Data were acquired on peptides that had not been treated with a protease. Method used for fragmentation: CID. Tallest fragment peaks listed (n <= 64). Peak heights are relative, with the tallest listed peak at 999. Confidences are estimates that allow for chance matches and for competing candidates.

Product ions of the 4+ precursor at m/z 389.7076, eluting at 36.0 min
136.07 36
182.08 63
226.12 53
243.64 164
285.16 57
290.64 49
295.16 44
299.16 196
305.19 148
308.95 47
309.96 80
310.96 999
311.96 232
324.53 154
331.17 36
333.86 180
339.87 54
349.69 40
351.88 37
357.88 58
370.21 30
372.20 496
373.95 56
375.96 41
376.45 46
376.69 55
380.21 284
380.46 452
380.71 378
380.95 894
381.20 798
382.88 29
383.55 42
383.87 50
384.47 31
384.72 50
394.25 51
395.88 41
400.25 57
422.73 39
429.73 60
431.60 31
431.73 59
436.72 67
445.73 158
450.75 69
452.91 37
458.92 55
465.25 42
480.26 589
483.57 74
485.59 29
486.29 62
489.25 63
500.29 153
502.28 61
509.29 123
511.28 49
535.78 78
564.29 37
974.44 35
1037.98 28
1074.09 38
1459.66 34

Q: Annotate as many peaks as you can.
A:
182.08  y1 +Y
295.16  y2 +L
429.73  y7 2+
480.26  y8 2+ +T
485.59  y12 3+
372.20  b3 +TRN
299.16  b5 2+ +PQ
349.69  b6 2+ +T
458.92  b12 3+
535.78  y9-NH3 2+
290.64  b5-NH3 2+
136.07  imm(Y)

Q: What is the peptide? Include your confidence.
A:
1. TRNPQTARQAHLY (99%)

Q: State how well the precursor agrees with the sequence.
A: Theory gives m/z 389.7077; the error is then -0.1 ppm.